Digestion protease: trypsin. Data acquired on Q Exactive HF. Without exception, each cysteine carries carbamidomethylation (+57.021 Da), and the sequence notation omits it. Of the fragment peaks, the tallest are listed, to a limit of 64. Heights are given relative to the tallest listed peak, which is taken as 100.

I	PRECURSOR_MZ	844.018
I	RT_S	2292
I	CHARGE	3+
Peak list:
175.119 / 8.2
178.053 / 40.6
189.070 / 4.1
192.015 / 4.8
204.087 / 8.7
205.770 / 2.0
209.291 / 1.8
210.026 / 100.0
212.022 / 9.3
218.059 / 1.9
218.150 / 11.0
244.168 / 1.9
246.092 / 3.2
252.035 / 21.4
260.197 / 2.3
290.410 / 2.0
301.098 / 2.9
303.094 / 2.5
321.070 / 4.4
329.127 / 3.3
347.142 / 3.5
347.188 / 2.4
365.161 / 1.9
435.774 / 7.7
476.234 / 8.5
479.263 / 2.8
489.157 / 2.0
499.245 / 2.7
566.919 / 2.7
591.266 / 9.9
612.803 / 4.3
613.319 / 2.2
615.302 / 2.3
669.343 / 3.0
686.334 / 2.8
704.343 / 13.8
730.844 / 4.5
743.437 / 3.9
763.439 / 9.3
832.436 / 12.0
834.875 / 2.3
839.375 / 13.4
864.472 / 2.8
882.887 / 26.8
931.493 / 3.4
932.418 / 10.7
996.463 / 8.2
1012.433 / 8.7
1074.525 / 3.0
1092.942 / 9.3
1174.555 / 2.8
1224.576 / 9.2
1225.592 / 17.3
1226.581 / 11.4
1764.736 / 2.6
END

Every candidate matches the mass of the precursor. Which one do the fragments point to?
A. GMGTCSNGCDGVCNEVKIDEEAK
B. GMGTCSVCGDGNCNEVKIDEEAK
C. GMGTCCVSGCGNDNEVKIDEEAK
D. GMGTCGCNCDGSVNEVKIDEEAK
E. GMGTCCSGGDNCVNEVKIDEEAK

C
b and y ions with a match: 11 for A, 12 for B, 16 for C, 11 for D and 12 for E.

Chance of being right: 99%
Peaks accounted for:
- b2, 189.070
- y2, 218.150
- b3, 246.092
- b4-H2O, 329.127
- b4, 347.142
- y3, 347.188
- y4, 476.234
- b5-H2O, 489.157
- y5, 591.266
- y6-H2O, 686.334
- y6, 704.343
- y13(2+), 730.844
- y7, 832.436
- y15(2+), 839.375
- y16(2+), 882.887
- y8, 931.493
- y17(2+), 932.418
- y18(2+), 1012.433
- y16, 1764.736